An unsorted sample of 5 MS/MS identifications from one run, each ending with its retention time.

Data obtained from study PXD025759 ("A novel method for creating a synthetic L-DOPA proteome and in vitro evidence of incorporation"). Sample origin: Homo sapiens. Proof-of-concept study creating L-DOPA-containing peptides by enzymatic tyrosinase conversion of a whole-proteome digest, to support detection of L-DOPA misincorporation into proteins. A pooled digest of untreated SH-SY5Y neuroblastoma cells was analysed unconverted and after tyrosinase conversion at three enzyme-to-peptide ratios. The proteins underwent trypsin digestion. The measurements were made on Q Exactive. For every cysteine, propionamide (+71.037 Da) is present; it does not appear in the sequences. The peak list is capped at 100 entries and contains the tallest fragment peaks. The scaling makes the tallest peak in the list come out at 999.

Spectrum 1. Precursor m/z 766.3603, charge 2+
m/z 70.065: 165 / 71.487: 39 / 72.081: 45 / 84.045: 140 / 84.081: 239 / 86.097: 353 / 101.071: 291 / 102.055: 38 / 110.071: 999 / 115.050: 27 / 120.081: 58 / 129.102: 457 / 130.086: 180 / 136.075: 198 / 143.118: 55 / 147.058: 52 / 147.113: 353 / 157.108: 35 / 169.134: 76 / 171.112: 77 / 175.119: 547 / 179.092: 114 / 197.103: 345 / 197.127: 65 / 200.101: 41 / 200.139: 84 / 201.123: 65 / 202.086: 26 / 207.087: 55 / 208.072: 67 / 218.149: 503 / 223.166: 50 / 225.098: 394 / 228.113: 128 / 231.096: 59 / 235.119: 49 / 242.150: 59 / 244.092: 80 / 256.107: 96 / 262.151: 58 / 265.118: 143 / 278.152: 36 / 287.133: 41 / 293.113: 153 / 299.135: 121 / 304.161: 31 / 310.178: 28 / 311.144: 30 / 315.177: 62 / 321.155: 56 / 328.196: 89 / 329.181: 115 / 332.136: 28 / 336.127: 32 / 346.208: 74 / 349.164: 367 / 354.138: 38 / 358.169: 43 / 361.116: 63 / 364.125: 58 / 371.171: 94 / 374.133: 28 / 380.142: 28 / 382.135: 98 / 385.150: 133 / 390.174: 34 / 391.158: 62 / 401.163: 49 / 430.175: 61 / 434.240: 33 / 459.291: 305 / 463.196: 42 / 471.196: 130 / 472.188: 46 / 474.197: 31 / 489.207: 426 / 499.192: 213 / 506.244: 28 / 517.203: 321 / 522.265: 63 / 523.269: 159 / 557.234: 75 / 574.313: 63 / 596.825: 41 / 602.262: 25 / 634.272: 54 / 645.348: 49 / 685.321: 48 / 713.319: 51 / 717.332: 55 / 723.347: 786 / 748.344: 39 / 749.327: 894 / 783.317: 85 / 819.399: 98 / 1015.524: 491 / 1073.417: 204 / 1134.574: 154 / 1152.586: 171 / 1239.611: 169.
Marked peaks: 147.11 (y1) | 218.15 (y2) | 346.21 (y3) | 459.29 (y4) | 574.31 (y5) | 645.35 (y6) | 819.40 (y7) | 1015.52 (y9) | 1152.59 (y10) | 1239.61 (y11) | 293.11 (b2) | 380.14 (b3) | 517.20 (b4) | 713.32 (b6) | 129.10 (y1-18) | 130.09 (y1-17) | 200.14 (y2-18) | 201.12 (y2-17) | 328.20 (y3-18) | 329.18 (y3-17) | 1134.57 (y10-18) | 499.19 (b4-18) | 265.12 (a2) | 489.21 (a4) | 336.13 (internal ESH-18) | 354.14 (internal ESH) | 361.12 (internal CAD) | 371.17 (internal PVC) | 474.20 (internal CADL) | 557.23 (internal PVCAD) | 70.07 (Imm-P) | 72.08 (Imm-V) | 84.05 (Imm-E-18) | 84.08 (Imm-K-17) | 86.10 (Imm-L/I) | 101.07 (Imm-Q) | 102.06 (Imm-E) | 110.07 (Imm-H) | 136.08 (Imm-Y)
Top hit: YESHPVCADLQAK - very strong, 99%
Elution time: 44.4 minutes

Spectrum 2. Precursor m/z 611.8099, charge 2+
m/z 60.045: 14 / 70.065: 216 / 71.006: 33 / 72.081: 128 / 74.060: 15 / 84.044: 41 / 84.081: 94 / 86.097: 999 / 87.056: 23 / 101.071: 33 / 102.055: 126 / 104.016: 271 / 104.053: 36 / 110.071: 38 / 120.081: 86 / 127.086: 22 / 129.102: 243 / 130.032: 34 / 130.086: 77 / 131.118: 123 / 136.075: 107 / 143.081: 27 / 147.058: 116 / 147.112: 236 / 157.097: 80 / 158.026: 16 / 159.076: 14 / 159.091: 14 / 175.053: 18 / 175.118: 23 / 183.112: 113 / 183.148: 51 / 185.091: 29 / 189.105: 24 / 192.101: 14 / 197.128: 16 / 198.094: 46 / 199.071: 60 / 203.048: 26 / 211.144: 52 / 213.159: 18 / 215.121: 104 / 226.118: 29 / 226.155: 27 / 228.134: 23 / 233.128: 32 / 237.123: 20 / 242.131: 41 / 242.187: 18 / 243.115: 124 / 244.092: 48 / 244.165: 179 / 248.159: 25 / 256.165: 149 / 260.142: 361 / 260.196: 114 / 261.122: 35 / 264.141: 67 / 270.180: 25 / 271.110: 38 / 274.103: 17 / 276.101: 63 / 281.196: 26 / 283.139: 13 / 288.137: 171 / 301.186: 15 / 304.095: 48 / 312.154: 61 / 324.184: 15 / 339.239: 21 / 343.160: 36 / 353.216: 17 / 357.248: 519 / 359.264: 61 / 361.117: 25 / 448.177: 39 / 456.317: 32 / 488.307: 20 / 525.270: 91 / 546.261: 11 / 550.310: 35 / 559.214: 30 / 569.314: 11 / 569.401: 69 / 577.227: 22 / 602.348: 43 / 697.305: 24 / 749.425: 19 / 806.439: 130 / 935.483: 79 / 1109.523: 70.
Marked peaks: 147.11 (y1) | 260.20 (y2) | 359.26 (y3) | 488.31 (y4) | 602.35 (y5) | 806.44 (y7) | 935.48 (y8) | 1109.52 (y9) | 288.14 (b2) | 129.10 (y1-18) | 130.09 (y1-17) | 242.19 (y2-18) | 546.26 (y9-18(2+)) | 260.14 (a2) | 343.16 (internal NEV) | 361.12 (internal CEG) | 72.08 (Imm-V) | 84.04 (Imm-E-18) | 84.08 (Imm-K-17) | 86.10 (Imm-L/I) | 87.06 (Imm-N) | 102.06 (Imm-E) | 120.08 (Imm-F)
Top hit: LCEGFNEVLK - very strong, 99%
Elution time: 68.0 minutes

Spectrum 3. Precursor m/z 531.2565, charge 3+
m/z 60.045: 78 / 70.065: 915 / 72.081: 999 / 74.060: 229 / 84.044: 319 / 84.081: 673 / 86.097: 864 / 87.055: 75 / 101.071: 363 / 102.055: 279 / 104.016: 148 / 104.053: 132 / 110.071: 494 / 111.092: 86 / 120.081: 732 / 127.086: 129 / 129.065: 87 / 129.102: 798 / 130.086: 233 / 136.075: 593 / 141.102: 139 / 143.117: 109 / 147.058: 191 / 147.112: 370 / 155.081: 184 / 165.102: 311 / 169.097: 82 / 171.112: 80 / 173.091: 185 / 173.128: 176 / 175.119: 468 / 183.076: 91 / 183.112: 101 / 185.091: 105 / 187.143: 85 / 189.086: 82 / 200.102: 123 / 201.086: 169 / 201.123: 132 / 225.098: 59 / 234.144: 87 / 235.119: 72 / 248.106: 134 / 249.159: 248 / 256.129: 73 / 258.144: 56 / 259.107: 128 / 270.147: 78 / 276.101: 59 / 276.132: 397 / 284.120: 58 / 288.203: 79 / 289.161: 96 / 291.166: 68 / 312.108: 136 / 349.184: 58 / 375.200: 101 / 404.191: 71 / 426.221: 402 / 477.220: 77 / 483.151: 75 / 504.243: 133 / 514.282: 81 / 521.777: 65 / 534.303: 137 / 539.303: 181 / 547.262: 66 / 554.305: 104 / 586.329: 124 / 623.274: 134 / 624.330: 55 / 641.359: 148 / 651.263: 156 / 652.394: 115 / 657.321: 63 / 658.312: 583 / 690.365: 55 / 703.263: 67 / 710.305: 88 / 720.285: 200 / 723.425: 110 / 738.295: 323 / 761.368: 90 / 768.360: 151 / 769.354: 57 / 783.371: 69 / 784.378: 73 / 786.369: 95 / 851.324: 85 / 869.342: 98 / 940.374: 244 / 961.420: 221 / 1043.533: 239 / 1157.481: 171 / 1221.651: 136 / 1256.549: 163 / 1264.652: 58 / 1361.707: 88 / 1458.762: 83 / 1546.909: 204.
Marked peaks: 175.12 (y1) | 289.16 (y2) | 426.22 (y3) | 539.30 (y4) | 652.39 (y5) | 723.43 (y6) | 312.11 (b2) | 651.26 (b5) | 738.30 (b6) | 869.34 (b7) | 940.37 (b8) | 720.29 (b6-18) | 851.32 (b7-18) | 147.06 (a1) | 284.12 (a2) | 623.27 (a5) | 710.31 (a6) | 477.22 (internal HTTH) | 60.05 (Imm-S) | 74.06 (Imm-T) | 86.10 (Imm-L/I) | 87.06 (Imm-N) | 104.05 (Imm-M) | 110.07 (Imm-H)
Top hit: CHTTHSMALIHNR - very strong, 99%
Elution time: 35.1 minutes

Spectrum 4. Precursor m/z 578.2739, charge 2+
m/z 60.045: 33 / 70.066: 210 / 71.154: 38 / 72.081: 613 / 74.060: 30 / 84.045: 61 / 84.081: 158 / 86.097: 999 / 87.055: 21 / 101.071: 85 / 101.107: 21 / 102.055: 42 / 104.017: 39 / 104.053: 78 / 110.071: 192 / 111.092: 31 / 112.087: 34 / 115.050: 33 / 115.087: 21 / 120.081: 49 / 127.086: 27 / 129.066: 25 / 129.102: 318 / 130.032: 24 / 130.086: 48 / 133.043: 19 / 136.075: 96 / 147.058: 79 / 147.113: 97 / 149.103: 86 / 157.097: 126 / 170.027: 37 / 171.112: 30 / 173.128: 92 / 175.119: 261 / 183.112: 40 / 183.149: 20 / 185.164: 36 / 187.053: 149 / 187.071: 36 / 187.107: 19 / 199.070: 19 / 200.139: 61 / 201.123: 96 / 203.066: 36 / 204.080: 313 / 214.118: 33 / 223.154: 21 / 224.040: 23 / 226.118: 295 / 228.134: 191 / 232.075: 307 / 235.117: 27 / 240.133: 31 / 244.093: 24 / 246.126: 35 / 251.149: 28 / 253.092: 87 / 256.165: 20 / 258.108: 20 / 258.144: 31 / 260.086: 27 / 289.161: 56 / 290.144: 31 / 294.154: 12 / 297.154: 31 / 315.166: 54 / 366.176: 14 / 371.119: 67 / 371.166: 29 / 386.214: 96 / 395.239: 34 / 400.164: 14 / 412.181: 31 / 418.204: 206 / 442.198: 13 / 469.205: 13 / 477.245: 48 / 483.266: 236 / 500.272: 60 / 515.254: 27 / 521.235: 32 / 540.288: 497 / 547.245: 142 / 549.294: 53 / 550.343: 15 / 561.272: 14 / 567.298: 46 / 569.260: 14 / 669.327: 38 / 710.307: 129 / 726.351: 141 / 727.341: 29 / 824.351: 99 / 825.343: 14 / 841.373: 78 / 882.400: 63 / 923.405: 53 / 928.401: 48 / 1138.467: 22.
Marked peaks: 175.12 (y1) | 289.16 (y3) | 386.21 (y4) | 483.27 (y5) | 540.29 (y6) | 669.33 (y7) | 726.35 (y8) | 841.37 (y9) | 928.40 (y10) | 115.05 (b2) | 228.13 (b3) | 315.17 (b4) | 824.35 (y9-17) | 297.15 (b4-18) | 412.18 (b5-18) | 469.21 (b6-18) | 87.06 (a2) | 200.14 (a3) | 240.13 (internal GLS-18) | 244.09 (internal GEG) | 258.14 (internal GLS) | 260.09 (internal SDG) | 60.05 (Imm-S) | 70.07 (Imm-P) | 84.05 (Imm-E-18) | 86.10 (Imm-L/I) | 102.06 (Imm-E) | 112.09 (Imm-R-17)
Top hit: GGLSDGEGPPGGR - very strong, 99%
Elution time: 36.1 minutes

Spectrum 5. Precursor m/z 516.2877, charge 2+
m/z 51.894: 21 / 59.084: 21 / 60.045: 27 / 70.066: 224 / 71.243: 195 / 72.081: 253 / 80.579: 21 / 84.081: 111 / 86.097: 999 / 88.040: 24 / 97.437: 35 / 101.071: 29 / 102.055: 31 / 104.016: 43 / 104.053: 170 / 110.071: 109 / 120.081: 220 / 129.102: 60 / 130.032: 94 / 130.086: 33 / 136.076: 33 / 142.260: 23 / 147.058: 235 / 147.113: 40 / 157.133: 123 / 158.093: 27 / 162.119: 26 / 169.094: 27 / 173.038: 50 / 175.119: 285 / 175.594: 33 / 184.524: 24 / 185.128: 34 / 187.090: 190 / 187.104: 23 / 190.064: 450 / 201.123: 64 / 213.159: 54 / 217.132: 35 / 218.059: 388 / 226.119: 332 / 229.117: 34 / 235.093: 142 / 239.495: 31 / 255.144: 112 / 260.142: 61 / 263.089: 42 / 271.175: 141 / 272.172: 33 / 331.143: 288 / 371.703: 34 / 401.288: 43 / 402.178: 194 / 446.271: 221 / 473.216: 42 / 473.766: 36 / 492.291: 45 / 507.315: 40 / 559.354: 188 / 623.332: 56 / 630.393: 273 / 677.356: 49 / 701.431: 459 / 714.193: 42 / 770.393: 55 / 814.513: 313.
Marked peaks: 175.12 (y1) | 446.27 (y4) | 559.35 (y5) | 630.39 (y6) | 402.18 (b3) | 473.22 (b4) | 158.09 (y1-17) | 271.18 (y2-17) | 147.06 (a1) | 260.14 (a2) | 60.05 (Imm-S) | 86.10 (Imm-L/I)
Top hit: CLNALASLR - strong, 90%
Elution time: 95.4 minutes